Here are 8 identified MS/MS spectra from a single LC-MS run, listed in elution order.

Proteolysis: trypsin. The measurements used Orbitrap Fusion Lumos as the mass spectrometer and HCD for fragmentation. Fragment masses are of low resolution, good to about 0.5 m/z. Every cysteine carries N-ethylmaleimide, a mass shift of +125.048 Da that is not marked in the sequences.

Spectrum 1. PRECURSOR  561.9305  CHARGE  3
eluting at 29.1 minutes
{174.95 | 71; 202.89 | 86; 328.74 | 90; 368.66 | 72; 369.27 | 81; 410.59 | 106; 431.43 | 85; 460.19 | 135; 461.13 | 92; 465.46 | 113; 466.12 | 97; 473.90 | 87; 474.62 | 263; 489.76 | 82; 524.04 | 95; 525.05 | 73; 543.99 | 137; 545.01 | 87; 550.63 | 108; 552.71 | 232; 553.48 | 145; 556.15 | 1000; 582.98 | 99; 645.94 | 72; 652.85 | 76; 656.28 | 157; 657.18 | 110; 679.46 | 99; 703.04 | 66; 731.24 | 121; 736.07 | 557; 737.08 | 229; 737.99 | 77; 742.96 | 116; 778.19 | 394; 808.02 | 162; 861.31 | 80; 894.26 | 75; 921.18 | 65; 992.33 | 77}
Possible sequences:
* KNEFHYQPDWYR at M+1 [0.95]
Fragment annotation:
- 174.95: y1
- 328.74: b5 2+
- 368.66: y5 2+
- 410.59: b6 2+
- 473.90: b7 2+
- 524.04: y3
- 582.98: y8 2+
- 656.28: y9 2+ or b5
- 736.07: y5
- 737.08: y5 isotope
- 778.19: y11 2+

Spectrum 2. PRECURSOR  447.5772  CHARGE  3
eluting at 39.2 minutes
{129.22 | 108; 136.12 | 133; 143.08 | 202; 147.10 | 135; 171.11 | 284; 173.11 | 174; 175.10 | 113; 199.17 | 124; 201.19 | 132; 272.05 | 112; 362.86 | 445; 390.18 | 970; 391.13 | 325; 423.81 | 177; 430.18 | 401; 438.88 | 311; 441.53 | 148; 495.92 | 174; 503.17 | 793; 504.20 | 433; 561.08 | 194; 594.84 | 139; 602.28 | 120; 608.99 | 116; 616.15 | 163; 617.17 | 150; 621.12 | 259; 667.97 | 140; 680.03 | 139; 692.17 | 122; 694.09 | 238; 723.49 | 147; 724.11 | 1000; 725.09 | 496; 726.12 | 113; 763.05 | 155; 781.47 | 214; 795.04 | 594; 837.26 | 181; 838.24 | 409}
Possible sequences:
* VMHQLDILTNR at M+1 [0.99]
Fragment annotation:
- 175.10: y1
- 272.05: y2-NH3
- 362.86: b6 2+
- 390.18: y3
- 391.13: y3 isotope
- 495.92: b4
- 503.17: y4
- 608.99: b5
- 616.15: y5
- 621.12: y10 2+
- 724.11: b6
- 725.09: b6 isotope
- 837.26: b7

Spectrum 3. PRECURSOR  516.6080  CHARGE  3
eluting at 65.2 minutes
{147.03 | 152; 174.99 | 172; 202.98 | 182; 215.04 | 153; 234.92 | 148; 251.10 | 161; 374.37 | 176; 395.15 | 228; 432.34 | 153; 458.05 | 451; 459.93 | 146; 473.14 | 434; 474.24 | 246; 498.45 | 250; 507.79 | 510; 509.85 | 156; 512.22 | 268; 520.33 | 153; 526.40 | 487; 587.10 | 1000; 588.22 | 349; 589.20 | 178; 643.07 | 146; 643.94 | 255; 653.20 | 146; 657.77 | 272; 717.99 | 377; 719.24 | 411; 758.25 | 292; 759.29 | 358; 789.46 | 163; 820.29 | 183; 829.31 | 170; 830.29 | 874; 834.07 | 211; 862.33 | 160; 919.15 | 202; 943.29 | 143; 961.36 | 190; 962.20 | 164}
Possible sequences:
* RGIMEMADGIVINK at M+1 [0.99]
Fragment annotation:
- 147.03: y1
- 395.15: b7 2+
- 458.05: b4
- 473.14: y4
- 587.10: b5 or b11 2+
- 643.94: b12 2+
- 758.25: y7
- 829.31: y8
- 943.29: y9-NH3 or b9-H2O
- 961.36: b9

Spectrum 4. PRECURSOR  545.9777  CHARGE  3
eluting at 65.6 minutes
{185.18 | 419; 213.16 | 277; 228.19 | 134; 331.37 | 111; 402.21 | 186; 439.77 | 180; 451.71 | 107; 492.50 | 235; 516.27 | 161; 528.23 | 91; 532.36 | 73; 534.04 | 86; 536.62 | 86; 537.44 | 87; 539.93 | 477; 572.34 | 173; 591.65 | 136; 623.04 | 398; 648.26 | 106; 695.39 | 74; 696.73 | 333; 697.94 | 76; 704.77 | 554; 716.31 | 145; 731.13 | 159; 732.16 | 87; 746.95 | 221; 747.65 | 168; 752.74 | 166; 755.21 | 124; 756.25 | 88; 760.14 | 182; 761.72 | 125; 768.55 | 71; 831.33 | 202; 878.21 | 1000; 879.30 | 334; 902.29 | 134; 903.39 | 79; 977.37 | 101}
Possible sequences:
* VQLLHTLN[Deamidated]GSGLAVGR [0.98]
Fragment annotation:
- 228.19: b2
- 331.37: y3
- 402.21: y4
- 451.71: b8-H2O 2+
- 539.93: precursor-H2O 3+
- 572.34: y6
- 591.65: y12 2+
- 648.26: y13 2+
- 704.77: y14 2+
- 716.31: y8
- 760.14: y15-H2O 2+
- 831.33: y9
- 977.37: b9

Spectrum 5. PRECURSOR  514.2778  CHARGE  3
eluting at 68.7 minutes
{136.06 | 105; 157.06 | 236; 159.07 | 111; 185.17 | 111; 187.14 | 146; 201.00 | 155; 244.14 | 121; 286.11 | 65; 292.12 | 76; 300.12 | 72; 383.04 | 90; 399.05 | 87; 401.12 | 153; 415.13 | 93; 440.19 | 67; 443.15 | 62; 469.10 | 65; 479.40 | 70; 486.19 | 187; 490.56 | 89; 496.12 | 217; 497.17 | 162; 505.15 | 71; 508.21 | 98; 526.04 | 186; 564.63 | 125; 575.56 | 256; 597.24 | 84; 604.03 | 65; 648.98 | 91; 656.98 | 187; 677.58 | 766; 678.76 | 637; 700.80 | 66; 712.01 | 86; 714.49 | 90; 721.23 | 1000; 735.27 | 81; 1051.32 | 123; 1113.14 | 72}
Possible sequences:
* VSGFVGDFTVDIRK at M+1 [0.99]
Fragment annotation:
- 159.07: a2
- 187.14: b2
- 244.14: b3
- 286.11: y2-NH3
- 440.19: y7 2+
- 505.15: b10 2+
- 508.21: precursor-H2O 3+
- 526.04: y9 2+
- 575.56: y10 2+
- 648.98: y11 2+
- 677.58: y12 2+
- 712.01: y13-H2O 2+
- 714.49: y6-NH3
- 721.23: y13 2+

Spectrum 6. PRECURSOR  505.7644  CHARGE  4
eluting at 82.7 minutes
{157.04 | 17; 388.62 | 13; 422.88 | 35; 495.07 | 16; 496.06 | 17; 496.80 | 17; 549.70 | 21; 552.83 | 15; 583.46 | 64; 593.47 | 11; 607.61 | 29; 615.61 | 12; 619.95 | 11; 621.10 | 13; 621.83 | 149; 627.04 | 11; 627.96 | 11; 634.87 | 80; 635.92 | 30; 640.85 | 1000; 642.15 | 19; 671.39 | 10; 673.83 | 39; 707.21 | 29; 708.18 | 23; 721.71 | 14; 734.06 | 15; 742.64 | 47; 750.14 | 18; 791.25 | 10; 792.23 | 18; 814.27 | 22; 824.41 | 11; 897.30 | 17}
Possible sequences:
* VGDTYHLELFHGATIAFK at M+1 [0.99]
Fragment annotation:
- 422.88: y8 2+
- 549.70: y14 3+
- 583.46: y15 3+
- 621.83: y16 3+
- 640.85: y17 3+
- 673.83: y12 2+
- 707.21: y7
- 742.64: y13 2+

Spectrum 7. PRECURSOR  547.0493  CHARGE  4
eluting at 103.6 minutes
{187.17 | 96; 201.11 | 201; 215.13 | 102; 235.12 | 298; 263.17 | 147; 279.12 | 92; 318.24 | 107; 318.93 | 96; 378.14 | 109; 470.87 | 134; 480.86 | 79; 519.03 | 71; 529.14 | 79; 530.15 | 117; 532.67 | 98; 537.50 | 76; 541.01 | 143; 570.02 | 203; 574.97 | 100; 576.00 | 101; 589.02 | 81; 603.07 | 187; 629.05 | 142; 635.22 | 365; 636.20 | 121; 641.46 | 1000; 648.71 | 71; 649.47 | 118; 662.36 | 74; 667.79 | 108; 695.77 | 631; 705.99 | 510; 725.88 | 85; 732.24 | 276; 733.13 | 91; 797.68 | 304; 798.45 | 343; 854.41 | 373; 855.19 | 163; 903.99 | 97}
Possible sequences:
* VYDVLMEAIHQHLPLLHR at M+1 [0.99]
Fragment annotation:
- 235.12: a2
- 263.17: b2
- 318.24: y5 2+
- 378.14: b3
- 570.02: y14 3+
- 576.00: y9 2+
- 603.07: y15 3+
- 635.22: y5
- 636.20: y5 isotope
- 641.46: y16 3+ or b11-H2O 2+
- 667.79: y11 2+
- 695.77: y17 3+
- 732.24: y12 2+
- 797.68: y13 2+
- 854.41: y14 2+
- 903.99: y15 2+

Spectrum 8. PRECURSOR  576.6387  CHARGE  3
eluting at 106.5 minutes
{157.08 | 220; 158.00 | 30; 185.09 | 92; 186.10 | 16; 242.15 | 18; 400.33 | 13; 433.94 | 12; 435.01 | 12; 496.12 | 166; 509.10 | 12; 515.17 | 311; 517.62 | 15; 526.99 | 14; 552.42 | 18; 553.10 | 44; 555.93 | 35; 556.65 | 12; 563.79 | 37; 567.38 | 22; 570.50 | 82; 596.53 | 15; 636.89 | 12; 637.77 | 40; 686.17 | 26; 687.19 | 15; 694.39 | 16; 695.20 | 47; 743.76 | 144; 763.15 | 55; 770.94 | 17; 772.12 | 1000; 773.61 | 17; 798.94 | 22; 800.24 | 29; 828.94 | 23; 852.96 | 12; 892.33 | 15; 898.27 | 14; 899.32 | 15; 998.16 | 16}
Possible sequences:
* ALGPDFEVVLHDLSSK at M+1 [0.99]
Fragment annotation:
- 157.08: a2
- 185.09: b2
- 496.12: y13 3+
- 515.17: y14 3+
- 563.79: y10 2+
- 570.50: precursor-H2O 3+
- 637.77: y11 2+
- 686.17: y6
- 687.19: y6 isotope
- 743.76: y13 2+
- 772.12: y14 2+